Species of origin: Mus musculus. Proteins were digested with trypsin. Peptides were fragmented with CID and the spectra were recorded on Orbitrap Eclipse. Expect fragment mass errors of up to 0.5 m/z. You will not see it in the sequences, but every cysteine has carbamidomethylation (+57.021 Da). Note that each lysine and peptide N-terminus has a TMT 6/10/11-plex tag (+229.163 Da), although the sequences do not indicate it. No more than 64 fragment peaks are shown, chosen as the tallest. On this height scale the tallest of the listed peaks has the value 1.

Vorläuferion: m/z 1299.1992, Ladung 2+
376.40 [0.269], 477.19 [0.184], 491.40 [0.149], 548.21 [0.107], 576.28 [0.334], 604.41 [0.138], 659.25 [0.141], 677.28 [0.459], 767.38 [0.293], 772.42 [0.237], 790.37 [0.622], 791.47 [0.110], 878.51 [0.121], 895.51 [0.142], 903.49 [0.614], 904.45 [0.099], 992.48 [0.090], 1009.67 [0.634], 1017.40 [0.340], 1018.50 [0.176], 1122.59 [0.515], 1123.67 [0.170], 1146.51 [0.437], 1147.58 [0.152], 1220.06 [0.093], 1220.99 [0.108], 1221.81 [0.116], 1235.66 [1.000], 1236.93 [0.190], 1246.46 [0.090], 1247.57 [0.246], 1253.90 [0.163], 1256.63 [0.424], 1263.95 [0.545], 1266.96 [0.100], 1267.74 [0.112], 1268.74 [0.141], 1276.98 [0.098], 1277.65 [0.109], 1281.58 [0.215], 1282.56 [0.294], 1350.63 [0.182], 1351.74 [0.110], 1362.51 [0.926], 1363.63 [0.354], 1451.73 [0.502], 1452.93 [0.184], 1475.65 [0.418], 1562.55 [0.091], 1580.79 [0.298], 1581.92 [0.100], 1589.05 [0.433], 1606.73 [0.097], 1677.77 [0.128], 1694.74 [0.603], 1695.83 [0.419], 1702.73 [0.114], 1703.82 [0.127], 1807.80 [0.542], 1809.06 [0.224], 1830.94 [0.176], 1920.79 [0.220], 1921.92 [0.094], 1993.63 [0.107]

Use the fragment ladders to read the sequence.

A precursor at m/z 1299.1992 with charge 2+ means a neutral mass of 2596.384 Da.

Reading from the C-terminal end, the y series starts at water plus a proton (19.018):
y1 376.40: +357.38 = K(+229.16)
y2 491.40: +115.00 = D
y3 604.41: +113.01 = L/I
y4 767.38: +162.97 = Y
y5 895.51: +128.13 = Q
y6 1009.67: +114.16 = N
y7 1122.59: +112.92 = L/I
y8 1235.66: +113.07 = L/I
y9 1350.63: +114.97 = D
y10 1451.73: +101.10 = T
y11 1580.79: +129.06 = E
y12 1694.74: +113.95 = N
y13 1807.80: +113.06 = L/I
The last y ion falls 789.59 short of MH+, which corresponds to residues not identified by this step

In the b series, reading runs from the N-terminus and begins at a proton (1.007):
b2 477.19: +476.18 = a gap that fits C(+57.02) + S, after taking off the terminal +229.16 (order open)
b3 576.28: +99.09 = V
b4 677.28: +101.00 = T
b5 790.37: +113.09 = L/I
b6 903.49: +113.12 = L/I
b7 1017.40: +113.91 = N
b8 1146.51: +129.11 = E
b9 1247.57: +101.06 = T
b10 1362.51: +114.94 = D
b11 1475.65: +113.14 = L/I
b13 1702.73: +227.08 = a gap that fits A + R, or L/I + N, or Q + V (order open)
b14 1830.94: +128.21 = Q

From these steps alone: <476.18>VTLLNETDLLNQYLDK. Any L could be I.

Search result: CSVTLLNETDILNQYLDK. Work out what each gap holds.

The gap of 476.18 is [+229.1629]-C[+57.0215]S, calculated 476.226.
Its calculated mass is 2596.382 Da, and the precursor gives 2596.384.

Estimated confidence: 0.99
Peak assignments: 376.40 -> y1; 477.19 -> b2; 491.40 -> y2; 548.21 -> a3; 576.28 -> b3; 604.41 -> y3; 659.25 -> b4-H2O; 677.28 -> b4; 767.38 -> y4; 772.42 -> b5-H2O; 790.37 -> b5; 791.47 -> b5 M+1; 878.51 -> y5-NH3; 895.51 -> y5; 903.49 -> b6; 992.48 -> y6-NH3; 1009.67 -> y6; 1017.40 -> b7; 1018.50 -> b7 M+1; 1122.59 -> y7; 1123.67 -> y7 M+1; 1146.51 -> b8; 1147.58 -> b8 M+1; 1235.66 -> y8; 1247.57 -> b9; 1350.63 -> y9; 1351.74 -> y9 M+1; 1362.51 -> b10; 1363.63 -> b10 M+1; 1451.73 -> y10; 1475.65 -> b11; 1580.79 -> y11; 1581.92 -> y11 M+1; 1677.77 -> y12-NH3; 1694.74 -> y12; 1695.83 -> y12 M+1; 1702.73 -> b13; 1703.82 -> b13 M+1; 1807.80 -> y13; 1830.94 -> b14